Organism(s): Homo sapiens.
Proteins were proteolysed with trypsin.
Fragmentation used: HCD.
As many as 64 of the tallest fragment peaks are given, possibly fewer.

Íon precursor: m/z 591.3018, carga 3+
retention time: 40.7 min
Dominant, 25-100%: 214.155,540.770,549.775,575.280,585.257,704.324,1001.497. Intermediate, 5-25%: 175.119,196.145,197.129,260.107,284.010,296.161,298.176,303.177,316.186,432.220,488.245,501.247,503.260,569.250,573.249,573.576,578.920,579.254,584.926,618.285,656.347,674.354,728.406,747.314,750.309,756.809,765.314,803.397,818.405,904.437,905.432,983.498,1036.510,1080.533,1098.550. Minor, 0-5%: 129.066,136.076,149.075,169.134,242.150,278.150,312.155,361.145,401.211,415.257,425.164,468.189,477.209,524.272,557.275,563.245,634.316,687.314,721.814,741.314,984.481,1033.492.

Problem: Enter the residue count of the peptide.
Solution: Peptide length = 16 residues.

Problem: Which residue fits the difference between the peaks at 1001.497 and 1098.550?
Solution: Between the peaks lies a gap of 97.053, matching proline (P), for which the residue mass is 97.053.

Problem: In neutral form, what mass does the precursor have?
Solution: Subtract 1.00728 from the m/z and multiply the result by 3: 1770.884 Da.

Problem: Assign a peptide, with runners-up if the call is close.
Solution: MQTTLVPPTVESSPER [confident]

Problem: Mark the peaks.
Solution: [(175.12, "y1 +R"), (401.21, "y3 +PE"), (488.25, "y4 +S"), (704.32, "y6 +ES"), (803.40, "y7 +V"), (904.44, "y8 +T"), (1001.50, "y9 +P"), (501.25, "y9^2+"), (1098.55, "y10 +P"), (549.78, "y10^2+"), (260.11, "b2 +MQ"), (575.28, "b5 +TTL"), (674.35, "b6 +V"), (983.50, "y9-18"), (984.48, "y9-17"), (1080.53, "y10-18"), (540.77, "y10-18^2+"), (557.28, "b5-18"), (656.35, "b6-18"), (169.13, "VP-28 internal"), (197.13, "VP internal"), (278.15, "PPT-18 internal"), (296.16, "PPT internal"), (298.18, "PTV internal"), (316.19, "TTL internal"), (415.26, "TTLV internal"), (524.27, "PPTVE internal")]

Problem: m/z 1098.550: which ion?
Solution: The peak at m/z 1098.550 is y10: the last 10 residues (PPTVESSPER), charge 1+.

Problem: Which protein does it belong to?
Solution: TOX high mobility group box family member 4 (TOX4, O94842), residues 503 to 518.

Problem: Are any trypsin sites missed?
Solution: Count: 0.

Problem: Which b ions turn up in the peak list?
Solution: b2, b5 and b6.